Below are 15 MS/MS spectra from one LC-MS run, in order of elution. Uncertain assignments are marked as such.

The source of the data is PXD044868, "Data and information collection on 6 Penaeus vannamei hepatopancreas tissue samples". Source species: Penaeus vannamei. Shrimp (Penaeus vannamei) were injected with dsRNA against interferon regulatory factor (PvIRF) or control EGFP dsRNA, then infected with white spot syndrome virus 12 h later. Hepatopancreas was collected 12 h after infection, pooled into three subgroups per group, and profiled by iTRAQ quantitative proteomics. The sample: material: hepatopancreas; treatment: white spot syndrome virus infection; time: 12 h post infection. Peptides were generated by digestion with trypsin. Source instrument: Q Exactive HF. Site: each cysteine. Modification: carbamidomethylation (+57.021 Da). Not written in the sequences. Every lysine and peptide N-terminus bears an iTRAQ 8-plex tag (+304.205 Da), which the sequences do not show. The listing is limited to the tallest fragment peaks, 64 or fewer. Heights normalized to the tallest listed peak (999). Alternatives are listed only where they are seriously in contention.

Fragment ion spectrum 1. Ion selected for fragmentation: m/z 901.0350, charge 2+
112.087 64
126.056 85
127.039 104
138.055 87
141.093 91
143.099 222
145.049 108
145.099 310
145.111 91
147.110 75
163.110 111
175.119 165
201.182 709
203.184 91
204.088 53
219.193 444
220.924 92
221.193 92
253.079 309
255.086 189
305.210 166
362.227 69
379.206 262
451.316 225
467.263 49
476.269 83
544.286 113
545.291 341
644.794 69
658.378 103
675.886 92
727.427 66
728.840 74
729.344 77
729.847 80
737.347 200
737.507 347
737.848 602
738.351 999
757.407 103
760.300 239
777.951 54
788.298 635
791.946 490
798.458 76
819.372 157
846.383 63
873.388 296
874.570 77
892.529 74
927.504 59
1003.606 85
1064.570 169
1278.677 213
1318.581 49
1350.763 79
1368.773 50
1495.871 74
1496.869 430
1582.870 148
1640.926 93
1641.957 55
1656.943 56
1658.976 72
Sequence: KHEAFEK
Confidence: 0.90
Formula: C61[13C]21H133N20[15N]3O21
Precursor mass error: -6.0 ppm
Explained intensity: 13%
Explained peaks:
whole tag: 305.21
y1: 451.32
b6++: 675.89
y3: 727.43
b1: 737.51
y4: 798.46
b2: 874.57
prec-NH3++: 892.53
y5: 927.50
b3: 1003.61
y6: 1064.57
b6: 1350.76

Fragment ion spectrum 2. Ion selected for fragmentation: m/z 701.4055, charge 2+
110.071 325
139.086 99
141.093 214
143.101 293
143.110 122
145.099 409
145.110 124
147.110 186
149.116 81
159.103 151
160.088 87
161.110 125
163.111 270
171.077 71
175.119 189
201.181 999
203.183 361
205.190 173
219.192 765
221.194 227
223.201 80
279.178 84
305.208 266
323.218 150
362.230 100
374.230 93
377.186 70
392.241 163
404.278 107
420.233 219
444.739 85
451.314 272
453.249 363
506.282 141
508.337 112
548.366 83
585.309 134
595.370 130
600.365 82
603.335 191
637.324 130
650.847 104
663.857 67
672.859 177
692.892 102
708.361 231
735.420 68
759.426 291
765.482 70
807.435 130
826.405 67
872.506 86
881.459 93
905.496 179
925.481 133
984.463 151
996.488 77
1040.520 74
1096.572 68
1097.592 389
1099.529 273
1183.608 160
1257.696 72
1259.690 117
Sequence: SNMAVSGK
Confidence: 0.90
Formula: C45[13C]14H104N16[15N]2O18S
Precursor mass error: +4.1 ppm
Explained intensity: 14%
Explained peaks:
y5-H2O++: 374.23
b1: 392.24
y1: 451.31
b2: 506.28
y2: 508.34
y3: 595.37
b3: 637.32
prec-NH3++: 692.89
b4: 708.36
y5: 765.48
b5: 807.44

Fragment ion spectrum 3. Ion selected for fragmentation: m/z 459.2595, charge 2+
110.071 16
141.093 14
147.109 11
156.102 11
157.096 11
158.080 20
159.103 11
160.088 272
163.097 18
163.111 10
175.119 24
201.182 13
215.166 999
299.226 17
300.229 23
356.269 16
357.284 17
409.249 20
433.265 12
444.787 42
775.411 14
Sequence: unknown

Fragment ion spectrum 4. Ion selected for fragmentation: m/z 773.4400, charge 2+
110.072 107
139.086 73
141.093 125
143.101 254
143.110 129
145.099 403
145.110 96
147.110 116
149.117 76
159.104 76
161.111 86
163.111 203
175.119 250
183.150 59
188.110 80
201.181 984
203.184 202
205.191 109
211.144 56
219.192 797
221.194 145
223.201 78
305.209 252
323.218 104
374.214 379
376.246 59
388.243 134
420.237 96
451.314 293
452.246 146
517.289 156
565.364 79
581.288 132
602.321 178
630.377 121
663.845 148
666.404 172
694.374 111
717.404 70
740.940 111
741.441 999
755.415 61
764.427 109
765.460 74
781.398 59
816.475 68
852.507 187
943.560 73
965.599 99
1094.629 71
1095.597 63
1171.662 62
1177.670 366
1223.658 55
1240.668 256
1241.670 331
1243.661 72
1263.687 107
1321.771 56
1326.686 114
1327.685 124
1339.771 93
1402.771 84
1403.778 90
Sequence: M(ox)EISVTNK
Confidence: 0.90
Formula: C52[13C]14H116N16[15N]2O21S
Precursor mass error: -2.5 ppm
Explained intensity: 29%
Explained peaks:
whole tag: 305.21
y1: 451.31
b1: 452.25
b2-CH4SO: 517.29
y2: 565.36
b2: 581.29
b3-CH4SO: 630.38
y3: 666.40
b3: 694.37
b4-CH4SO: 717.40
prec-CH4SO++: 741.44
prec-H2O++: 764.43
b4: 781.40
b5-CH4SO: 816.48
y5: 852.51
y6: 965.60
y7: 1094.63

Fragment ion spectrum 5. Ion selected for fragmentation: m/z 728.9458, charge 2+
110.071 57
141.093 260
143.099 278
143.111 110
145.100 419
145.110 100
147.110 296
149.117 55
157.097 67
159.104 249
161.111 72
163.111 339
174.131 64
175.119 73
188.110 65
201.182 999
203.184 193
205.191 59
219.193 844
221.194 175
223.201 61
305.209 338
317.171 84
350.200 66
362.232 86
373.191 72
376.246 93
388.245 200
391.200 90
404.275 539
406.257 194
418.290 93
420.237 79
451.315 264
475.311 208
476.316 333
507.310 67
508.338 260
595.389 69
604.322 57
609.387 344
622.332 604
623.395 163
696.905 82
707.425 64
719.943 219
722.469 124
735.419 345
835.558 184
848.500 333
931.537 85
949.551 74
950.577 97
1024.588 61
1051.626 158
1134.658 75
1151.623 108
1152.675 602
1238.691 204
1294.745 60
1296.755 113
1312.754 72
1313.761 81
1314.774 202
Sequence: TTDLITGK
Confidence: 0.98
Formula: C50[13C]14H113N15[15N]2O20
Precursor mass error: +0.8 ppm
Explained intensity: 28%
Explained peaks:
b1: 406.26
y1: 451.32
b2: 507.31
y2: 508.34
b3-H2O: 604.32
y3: 609.39
b3: 622.33
a4: 707.43
prec-H2O++: 719.94
y4: 722.47
b4: 735.42
y5: 835.56
b5: 848.50
b6-H2O: 931.54
b6: 949.55
y6: 950.58
y7: 1051.63

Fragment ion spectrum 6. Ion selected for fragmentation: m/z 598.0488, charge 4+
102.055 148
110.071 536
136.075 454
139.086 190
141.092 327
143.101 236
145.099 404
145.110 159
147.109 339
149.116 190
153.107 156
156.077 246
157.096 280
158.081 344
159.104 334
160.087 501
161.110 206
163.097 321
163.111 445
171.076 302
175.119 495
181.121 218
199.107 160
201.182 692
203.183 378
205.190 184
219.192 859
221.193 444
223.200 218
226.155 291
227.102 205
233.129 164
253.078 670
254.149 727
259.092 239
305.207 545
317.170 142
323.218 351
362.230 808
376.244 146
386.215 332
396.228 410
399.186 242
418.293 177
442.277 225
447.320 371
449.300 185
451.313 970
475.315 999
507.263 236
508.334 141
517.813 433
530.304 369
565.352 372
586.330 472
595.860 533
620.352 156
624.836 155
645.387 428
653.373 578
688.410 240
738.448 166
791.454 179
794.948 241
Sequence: SDIEDSM(ox)ICAGVPEGGK
Confidence: 0.90
Formula: C85[13C]14H165N25[15N]2O36S2
Precursor mass error: -4.2 ppm
Explained intensity: 14%
Explained peaks:
immonium E: 102.06
whole tag: 305.21
y5++: 396.23
y1: 451.31
b2: 507.26
y2: 508.33
y3: 565.35
b3: 620.35
y5: 791.45

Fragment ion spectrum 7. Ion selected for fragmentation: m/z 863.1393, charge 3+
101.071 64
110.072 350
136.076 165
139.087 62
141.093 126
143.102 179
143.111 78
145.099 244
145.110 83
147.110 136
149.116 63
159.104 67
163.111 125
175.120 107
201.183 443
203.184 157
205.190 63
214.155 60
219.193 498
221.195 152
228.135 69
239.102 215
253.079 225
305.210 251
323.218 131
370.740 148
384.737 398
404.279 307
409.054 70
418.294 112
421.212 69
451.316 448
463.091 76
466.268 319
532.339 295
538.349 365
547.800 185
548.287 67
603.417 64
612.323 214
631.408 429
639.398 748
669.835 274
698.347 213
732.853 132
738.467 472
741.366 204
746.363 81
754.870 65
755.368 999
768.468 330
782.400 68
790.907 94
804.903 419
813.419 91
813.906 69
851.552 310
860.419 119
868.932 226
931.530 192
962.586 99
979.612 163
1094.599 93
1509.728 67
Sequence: VQVHYYEDGNVQLVTSK
Confidence: 0.99
Formula: C102[13C]14H183N29[15N]2O35
Precursor mass error: +2.2 ppm
Explained intensity: 64%
Explained peaks:
immonium Q: 101.07
immonium H: 110.07
immonium Y: 136.08
int QV: 228.14
b4++: 384.74
b1: 404.28
y1: 451.32
b5++: 466.27
b2: 532.34
y2: 538.35
b6++: 547.80
a3: 603.42
b7++: 612.32
b3: 631.41
y3: 639.40
b8++: 669.84
b9++: 698.35
y4: 738.47
b10-H2O++: 746.36
b10++: 755.37
b4: 768.47
b11++: 804.90
y5: 851.55
b12-NH3++: 860.42
b12++: 868.93
b5: 931.53
y6-NH3: 962.59
y6: 979.61
b6: 1094.60
b10: 1509.73

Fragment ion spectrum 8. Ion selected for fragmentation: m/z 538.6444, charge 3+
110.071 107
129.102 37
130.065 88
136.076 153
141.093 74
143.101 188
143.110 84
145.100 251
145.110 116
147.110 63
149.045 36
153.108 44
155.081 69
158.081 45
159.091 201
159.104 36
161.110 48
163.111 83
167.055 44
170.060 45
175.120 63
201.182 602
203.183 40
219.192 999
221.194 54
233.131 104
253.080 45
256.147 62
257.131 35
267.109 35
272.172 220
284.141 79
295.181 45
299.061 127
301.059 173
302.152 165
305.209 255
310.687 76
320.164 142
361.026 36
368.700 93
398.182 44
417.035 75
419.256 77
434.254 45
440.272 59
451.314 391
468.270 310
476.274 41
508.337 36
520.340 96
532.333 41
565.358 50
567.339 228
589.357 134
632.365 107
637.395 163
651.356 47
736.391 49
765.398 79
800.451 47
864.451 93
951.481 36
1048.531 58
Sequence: NLGM(ox)AGLWK
Confidence: 0.99
Formula: C59[13C]14H120N18[15N]2O18S
Precursor mass error: -6.6 ppm
Explained intensity: 20%
Explained peaks:
immonium W: 159.09
whole tag: 305.21
y2-NH3++: 310.69
b1: 419.26
y1: 451.31
b2: 532.33
b3: 589.36
y2: 637.40
b4: 736.39
b6-CH4SO: 800.45
b6: 864.45

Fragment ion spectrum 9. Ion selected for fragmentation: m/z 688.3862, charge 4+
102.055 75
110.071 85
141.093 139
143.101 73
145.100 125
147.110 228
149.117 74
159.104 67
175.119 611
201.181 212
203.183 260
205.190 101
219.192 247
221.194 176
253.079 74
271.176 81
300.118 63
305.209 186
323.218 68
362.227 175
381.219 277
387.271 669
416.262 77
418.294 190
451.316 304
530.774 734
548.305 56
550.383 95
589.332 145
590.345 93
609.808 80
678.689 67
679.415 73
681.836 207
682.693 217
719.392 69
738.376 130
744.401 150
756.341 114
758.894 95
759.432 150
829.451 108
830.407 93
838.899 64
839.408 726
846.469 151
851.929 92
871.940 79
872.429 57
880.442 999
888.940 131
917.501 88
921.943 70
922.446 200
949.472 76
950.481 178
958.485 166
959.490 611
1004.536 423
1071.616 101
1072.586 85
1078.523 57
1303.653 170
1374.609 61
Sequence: IGDEETEFKVESVEVK
Confidence: 0.90
Formula: C101[13C]21H200N27[15N]3O40
Precursor mass error: +0.1 ppm
Explained intensity: 10%
Explained peaks:
immonium E: 102.06
b1: 418.29
y1: 451.32
y2: 550.38
b3: 590.35
b4: 719.39
b9++: 829.45
b5-H2O: 830.41
b6: 949.47
y13-NH3++: 1072.59
b7: 1078.52

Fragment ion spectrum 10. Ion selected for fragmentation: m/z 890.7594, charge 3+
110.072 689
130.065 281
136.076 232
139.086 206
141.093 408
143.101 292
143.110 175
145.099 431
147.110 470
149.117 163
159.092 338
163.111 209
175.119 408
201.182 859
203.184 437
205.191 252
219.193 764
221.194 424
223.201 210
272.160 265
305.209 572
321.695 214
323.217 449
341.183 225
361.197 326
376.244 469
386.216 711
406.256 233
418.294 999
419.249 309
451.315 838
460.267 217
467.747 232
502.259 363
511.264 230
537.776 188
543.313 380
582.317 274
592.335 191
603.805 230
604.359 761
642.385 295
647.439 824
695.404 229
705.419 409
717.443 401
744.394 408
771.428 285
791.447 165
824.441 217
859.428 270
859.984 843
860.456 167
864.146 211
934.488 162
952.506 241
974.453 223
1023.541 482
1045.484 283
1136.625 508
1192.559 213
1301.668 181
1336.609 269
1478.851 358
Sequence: THVEYSANQGSFADDFHVWR
Confidence: 0.99
Formula: C113[13C]7H168N33[15N]O36
Precursor mass error: -0.1 ppm
Explained intensity: 33%
Explained peaks:
immonium H: 110.07
immonium Y: 136.08
immonium W: 159.09
y1: 175.12
b2++: 272.16
b3++: 321.70
y2: 361.20
b4++: 386.22
b1: 406.26
y3: 460.27
b5++: 467.75
b6-H2O++: 502.26
b6++: 511.26
b7-H2O++: 537.78
b2: 543.31
b8++: 603.81
b3: 642.39
y5: 744.39
b4: 771.43
y6: 859.43
b5: 934.49
y7: 974.45
y8: 1045.48
y9: 1192.56
y11: 1336.61

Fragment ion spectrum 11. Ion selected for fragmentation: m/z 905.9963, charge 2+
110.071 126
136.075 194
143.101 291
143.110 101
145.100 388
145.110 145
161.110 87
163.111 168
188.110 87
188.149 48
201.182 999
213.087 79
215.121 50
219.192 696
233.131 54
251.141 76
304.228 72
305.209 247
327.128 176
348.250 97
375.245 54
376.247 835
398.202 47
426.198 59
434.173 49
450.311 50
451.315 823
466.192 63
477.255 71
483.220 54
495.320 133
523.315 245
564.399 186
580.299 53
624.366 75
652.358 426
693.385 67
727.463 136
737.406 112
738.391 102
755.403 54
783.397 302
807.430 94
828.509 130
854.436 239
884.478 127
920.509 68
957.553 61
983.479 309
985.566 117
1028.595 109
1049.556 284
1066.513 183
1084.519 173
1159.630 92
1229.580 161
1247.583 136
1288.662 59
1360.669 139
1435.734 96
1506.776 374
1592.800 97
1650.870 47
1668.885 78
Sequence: AFEMAETYIK
Confidence: 0.99
Formula: C69[13C]14H131N17[15N]2O23S
Precursor mass error: -0.9 ppm
Explained intensity: 50%
Explained peaks:
immonium Y: 136.08
whole tag: 305.21
a1: 348.25
b1: 376.25
y1: 451.32
a2: 495.32
b2: 523.32
y2: 564.40
a3: 624.37
b3: 652.36
y3: 727.46
a4: 755.40
b4: 783.40
y4: 828.51
b5: 854.44
y5: 957.55
b6: 983.48
y6: 1028.60
b7-H2O: 1066.51
b7: 1084.52
y7: 1159.63
b8-H2O: 1229.58
b8: 1247.58
y8: 1288.66
b9: 1360.67
y9: 1435.73

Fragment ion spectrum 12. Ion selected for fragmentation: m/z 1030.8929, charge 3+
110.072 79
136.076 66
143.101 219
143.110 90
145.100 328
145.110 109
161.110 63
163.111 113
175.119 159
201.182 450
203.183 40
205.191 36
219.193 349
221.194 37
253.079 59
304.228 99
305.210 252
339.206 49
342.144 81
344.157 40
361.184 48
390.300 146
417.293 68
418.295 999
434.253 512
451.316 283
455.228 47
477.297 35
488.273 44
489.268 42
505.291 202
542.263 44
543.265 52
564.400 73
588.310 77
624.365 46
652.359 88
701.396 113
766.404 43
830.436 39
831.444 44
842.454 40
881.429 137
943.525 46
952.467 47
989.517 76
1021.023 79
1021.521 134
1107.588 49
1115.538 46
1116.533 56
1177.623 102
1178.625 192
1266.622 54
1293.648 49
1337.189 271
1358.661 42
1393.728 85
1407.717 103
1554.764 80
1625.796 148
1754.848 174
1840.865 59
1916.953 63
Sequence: LPLQIEDAMRPDAEESEGLQIK
Confidence: 0.60
Explained peaks:
whole tag: 305.21
a1: 390.30
b1: 418.30
y1: 451.32
y2: 564.40
b12++: 842.45
y15++: 989.52
y21++: 1337.19

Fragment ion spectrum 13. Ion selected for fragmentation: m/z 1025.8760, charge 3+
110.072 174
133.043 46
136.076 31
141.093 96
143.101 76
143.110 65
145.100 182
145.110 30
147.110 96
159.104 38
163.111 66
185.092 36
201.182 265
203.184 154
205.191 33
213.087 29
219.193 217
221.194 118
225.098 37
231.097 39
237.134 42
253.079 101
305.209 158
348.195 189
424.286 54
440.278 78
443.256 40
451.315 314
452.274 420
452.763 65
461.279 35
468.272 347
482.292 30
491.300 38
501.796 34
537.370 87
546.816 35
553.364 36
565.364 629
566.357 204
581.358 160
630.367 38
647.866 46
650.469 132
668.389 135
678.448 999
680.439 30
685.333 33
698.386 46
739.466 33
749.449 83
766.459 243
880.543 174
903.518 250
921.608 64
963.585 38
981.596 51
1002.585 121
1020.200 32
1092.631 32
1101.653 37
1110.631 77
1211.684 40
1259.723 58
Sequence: YLSVLTETTTCNEGTVVHSLDK
Confidence: 0.99
Formula: C119[13C]14H219N33[15N]2O45S
Precursor mass error: +0.2 ppm
Explained intensity: 37%
Explained peaks:
immonium H: 110.07
immonium C(cam): 133.04
immonium Y: 136.08
whole tag: 305.21
a1: 440.28
y5-H2O++: 443.26
y1: 451.32
b1: 468.27
y6++: 501.80
a2: 553.36
b2: 581.36
y9++: 630.37
b3: 668.39
b4-H2O: 749.45
y4: 766.46
b5: 880.54
y5: 903.52
b6-H2O: 963.59
b6: 981.60
y6: 1002.59
prec-NH3+++: 1020.20
b7-H2O: 1092.63
y7: 1101.65
b7: 1110.63
b8: 1211.68
y9: 1259.72

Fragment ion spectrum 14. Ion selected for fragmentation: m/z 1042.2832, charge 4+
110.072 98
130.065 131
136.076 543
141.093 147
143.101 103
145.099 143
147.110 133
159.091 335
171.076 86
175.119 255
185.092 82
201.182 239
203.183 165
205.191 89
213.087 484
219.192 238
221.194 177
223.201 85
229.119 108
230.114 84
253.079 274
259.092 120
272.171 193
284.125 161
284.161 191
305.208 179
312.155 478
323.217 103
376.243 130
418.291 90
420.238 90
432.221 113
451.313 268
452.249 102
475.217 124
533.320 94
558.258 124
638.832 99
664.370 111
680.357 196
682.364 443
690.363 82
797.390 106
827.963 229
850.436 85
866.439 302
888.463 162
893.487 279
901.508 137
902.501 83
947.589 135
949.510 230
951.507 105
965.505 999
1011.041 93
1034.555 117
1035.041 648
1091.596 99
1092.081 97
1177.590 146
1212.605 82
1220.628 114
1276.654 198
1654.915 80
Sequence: M(ox)IDWVPDVYTSVEELPADMPQSLKDHIQER
Confidence: 0.99
Formula: C170[13C]14H289N45[15N]2O58S2
Precursor mass error: +1.8 ppm
Explained intensity: 58%
Explained peaks:
immonium H: 110.07
immonium Y: 136.08
immonium W: 159.09
y1: 175.12
int PD-CO: 185.09
int PD: 213.09
int ID: 229.12
int EE: 259.09
int PAD: 284.13
int VPD: 312.16
y3: 432.22
b1: 452.25
int PDVY: 475.22
b3: 680.36
y5: 682.36
y15+++: 690.36
y6: 797.39
y11++: 827.96
b4: 866.44
y12++: 893.49
b5-CH4SO: 901.51
b5: 965.51
y15++: 1035.04
b7: 1177.59
y18++: 1220.63
b8: 1276.65
y11: 1654.92

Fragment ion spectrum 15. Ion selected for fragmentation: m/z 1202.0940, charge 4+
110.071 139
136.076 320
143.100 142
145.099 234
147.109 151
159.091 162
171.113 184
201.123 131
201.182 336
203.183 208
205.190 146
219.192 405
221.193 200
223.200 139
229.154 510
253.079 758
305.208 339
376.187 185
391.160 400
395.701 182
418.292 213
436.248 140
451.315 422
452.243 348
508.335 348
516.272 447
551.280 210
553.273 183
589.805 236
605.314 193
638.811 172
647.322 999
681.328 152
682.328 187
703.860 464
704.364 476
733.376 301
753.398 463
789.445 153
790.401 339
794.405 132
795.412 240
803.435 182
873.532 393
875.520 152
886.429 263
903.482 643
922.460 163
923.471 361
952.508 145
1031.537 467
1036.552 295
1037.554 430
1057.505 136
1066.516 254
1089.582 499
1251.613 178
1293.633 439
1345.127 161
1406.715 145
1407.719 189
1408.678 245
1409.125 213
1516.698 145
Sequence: GNEQGLQFDLVVAVTDGAADAALDGLHENTEFNHYGSHGK
Confidence: 0.90
Formula: C195[13C]14H318N58[15N]2O70
Precursor mass error: -2.3 ppm
Explained intensity: 30%
Explained peaks:
immonium H: 110.07
immonium Y: 136.08
int FDL: 376.19
int QFD: 391.16
y1: 451.32
y2: 508.34
b3: 605.31
b4: 733.38
y5: 789.45
b5: 790.40
b6: 903.48
y6: 952.51
b7: 1031.54
y16-NH3++: 1057.51
y7: 1089.58
b9: 1293.63
b10: 1406.72
b10 isotope: 1407.72